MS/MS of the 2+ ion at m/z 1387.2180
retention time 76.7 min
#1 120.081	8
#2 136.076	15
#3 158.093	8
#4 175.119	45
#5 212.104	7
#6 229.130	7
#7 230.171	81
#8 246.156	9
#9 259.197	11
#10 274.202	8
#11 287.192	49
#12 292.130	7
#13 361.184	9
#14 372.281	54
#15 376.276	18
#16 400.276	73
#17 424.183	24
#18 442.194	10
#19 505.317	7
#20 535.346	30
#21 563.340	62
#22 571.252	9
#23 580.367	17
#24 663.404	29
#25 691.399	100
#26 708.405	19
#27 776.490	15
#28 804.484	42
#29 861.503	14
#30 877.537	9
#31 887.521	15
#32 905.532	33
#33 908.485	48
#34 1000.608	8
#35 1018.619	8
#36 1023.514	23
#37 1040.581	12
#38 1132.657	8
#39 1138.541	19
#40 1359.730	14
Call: (tmt)-GLYQLTINSVTTDDDAEYTVVAR - 99%
Modified residues: a TMT 6/10/11-plex tag on the N-terminus
Bond coverage: 14 of 22
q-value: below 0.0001
Measured neutral mass: 2772.421 Da
Residues whose order the peaks leave open: S9-D13, A16-E17, Y18-V21
Labelled peaks: [(175.119, "y1 +R"), (246.156, "y2 +A"), (708.405, "y6"), (908.485, "y8 +AE"), (1023.514, "y9 +D"), (1138.541, "y10 +D"), (287.192, "b1 +(tmt)-G"), (400.276, "b2 +L"), (563.340, "b3 +Y"), (691.399, "b4 +Q"), (804.484, "b5 +L"), (905.532, "b6 +T"), (1018.619, "b7 +I"), (1132.657, "b8 +N"), (158.093, "y1-NH3"), (229.130, "y2-NH3"), (887.521, "b6-H2O"), (1000.608, "b7-H2O"), (259.197, "a1"), (372.281, "a2"), (535.346, "a3"), (663.404, "a4"), (776.490, "a5"), (877.537, "a6"), (292.130, "internal-YQ"), (136.076, "immonium Y"), (230.171, "cleaved tag")]

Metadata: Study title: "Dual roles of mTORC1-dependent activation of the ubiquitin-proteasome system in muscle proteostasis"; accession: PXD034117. The biological source of the sample is Mus musculus. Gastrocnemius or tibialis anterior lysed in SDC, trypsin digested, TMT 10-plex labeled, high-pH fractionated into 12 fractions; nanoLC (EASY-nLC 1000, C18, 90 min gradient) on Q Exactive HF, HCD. Proteins were cut into peptides with trypsin. Instrument of acquisition: Q Exactive HF.